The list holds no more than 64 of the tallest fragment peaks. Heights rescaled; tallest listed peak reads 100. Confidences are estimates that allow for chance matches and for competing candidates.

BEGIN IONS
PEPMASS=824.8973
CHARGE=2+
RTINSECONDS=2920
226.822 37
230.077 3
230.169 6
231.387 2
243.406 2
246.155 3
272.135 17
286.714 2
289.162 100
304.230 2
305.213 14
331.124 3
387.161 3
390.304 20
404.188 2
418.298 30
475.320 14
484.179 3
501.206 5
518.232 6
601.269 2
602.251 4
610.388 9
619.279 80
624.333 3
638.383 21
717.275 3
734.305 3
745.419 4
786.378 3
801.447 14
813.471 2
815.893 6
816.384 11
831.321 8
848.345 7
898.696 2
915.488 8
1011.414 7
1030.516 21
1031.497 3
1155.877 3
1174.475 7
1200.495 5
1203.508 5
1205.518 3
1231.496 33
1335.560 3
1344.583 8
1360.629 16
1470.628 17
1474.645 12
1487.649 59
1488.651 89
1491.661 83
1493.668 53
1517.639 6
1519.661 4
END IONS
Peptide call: [TMTpro]-LGYYNDTNDNR
Assignment confidence: very high, 99%
Could also be: none
Modifications: a TMTpro tag on the N-terminus
Formula: C64[13C]7H106N18[15N]2O25
Precursor mass error: -0.8 ppm
Share of listed intensity explained: 53%
Protein: Transporter (Bd3770, Q6MGZ4)
Protein's organism: Bdellovibrio bacteriovorus
Neutral mass: 1647.780 Da
Peak labels:
  289.162 y2
  404.188 y3
  518.232 y4
  619.279 y5
  734.305 y6
  848.345 y7
  1011.414 y8
  1174.475 y9
  1231.496 y10
  418.298 b1
  475.320 b2
  638.383 b3
  801.447 b4
  915.488 b5
  1030.516 b6
  1360.629 b9
  272.135 y2-NH3
  387.161 y3-NH3
  501.206 y4-NH3
  601.269 y5-H2O
  602.251 y5-NH3
  717.275 y6-NH3
  831.321 y7-NH3
  390.304 a1
  610.388 a3
  815.893 p-H2O 2+
  816.384 p-NH3 2+
  230.077 int. ND
  331.124 int. NDT
  305.213 intact tag

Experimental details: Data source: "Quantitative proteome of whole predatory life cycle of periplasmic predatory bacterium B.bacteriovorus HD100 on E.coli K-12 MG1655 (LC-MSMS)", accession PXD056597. Source organism: Bdellovibrio bacteriovorus HD100. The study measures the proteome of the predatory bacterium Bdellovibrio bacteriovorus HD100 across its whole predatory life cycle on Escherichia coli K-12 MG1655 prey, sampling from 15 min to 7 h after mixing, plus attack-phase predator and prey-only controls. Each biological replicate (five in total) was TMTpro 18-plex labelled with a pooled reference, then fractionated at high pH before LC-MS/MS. Digestion of the proteins employed trypsin. Instrument for these spectra: Orbitrap Fusion Lumos.